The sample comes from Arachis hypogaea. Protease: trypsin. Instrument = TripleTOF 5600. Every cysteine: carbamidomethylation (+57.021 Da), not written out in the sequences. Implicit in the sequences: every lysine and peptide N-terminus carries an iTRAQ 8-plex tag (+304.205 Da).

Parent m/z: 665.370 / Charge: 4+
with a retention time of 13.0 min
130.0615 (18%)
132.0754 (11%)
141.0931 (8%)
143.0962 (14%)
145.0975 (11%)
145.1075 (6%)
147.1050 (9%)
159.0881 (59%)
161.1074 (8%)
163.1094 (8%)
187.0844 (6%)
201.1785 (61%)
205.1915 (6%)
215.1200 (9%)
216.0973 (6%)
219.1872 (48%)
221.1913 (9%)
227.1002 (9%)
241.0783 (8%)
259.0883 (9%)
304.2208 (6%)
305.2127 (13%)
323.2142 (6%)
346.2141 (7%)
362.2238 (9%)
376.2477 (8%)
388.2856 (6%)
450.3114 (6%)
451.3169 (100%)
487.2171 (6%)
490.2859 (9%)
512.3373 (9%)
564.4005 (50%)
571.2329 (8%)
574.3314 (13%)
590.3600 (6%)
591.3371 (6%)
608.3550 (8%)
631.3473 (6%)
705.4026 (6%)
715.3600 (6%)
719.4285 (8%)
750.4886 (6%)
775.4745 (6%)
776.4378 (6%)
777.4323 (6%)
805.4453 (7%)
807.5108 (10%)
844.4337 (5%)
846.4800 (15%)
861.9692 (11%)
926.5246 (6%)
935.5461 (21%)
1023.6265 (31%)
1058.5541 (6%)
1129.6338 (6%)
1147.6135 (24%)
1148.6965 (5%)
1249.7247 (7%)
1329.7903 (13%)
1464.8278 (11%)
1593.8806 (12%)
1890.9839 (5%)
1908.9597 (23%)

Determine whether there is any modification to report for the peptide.
Nope.

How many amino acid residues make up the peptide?
It contains 15 residues.

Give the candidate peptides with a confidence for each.
#1 GQTKPESQEEEGWLK (confident)

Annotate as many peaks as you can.
305.2127 [cleaved tag], 451.3169 [y1], 490.2859 [b2], 564.4005 [y2], 571.2329 [PESQE internal], 591.3371 [b3], 750.4886 [y3], 807.5108 [y4], 861.9692 [b10 2+], 1023.6265 [b4], 1249.7247 [b6], 1464.8278 [b8], 1593.8806 [b9], 1890.9839 [b12-H2O], 1908.9597 [b12]

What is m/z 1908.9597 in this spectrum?
m/z 1908.9597: b12, the first 12 residues (GQTKPESQEEEG), charge 1+.